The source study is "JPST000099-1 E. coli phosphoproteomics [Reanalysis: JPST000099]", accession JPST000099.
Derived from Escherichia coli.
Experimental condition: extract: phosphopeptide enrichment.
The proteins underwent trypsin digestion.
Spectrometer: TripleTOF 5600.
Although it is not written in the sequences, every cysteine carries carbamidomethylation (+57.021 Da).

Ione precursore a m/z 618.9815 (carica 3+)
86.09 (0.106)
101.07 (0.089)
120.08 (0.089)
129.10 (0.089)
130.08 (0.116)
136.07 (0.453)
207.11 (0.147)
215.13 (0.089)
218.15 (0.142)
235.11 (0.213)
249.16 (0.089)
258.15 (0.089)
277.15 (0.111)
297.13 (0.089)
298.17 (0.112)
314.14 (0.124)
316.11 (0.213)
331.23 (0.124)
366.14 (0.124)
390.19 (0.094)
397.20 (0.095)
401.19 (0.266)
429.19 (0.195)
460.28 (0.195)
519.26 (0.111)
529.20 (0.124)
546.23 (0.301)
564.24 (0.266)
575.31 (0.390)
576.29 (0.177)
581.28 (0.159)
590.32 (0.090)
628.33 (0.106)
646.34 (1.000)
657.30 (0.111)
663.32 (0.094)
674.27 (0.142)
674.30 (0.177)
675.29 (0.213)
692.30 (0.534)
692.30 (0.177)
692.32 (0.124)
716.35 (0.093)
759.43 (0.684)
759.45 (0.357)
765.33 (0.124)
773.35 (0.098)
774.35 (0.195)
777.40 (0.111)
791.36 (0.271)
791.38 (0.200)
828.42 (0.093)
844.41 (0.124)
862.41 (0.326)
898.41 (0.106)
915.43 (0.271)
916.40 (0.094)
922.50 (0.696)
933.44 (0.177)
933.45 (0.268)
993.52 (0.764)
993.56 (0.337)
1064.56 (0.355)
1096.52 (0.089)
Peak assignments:
86.09 immonium L/I
129.10 y1-H2O
136.07 immonium Y
207.11 int(AY-CO)
218.15 y2
235.11 int(AY)
249.16 int(YL-CO)
277.15 int(YL)
460.28 y4
546.23 b5-H2O
564.24 b5
575.31 y5
576.29 y16³⁺
628.33 y6-H2O
646.34 y6
674.30 b6-H2O
692.30 b6
759.43 y7
773.35 b7-H2O
774.35 b7-NH3
791.36 b7
844.41 b8-H2O
862.41 b8
915.43 b9-H2O
916.40 b9-NH3
922.50 y8
933.44 b9
993.52 y9
1064.56 y10
1096.52 b10
Assignment: QNASYQVAAYLADEIAK
P(correct): 99%
Mods: none | Formula: C82H127N21O28 | Monoisotopic mass: 1853.9159 Da | Bond coverage: 11 of 16 | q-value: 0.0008 | Neutral mass: 1853.923 Da | Cleavage: one end was not made by the enzyme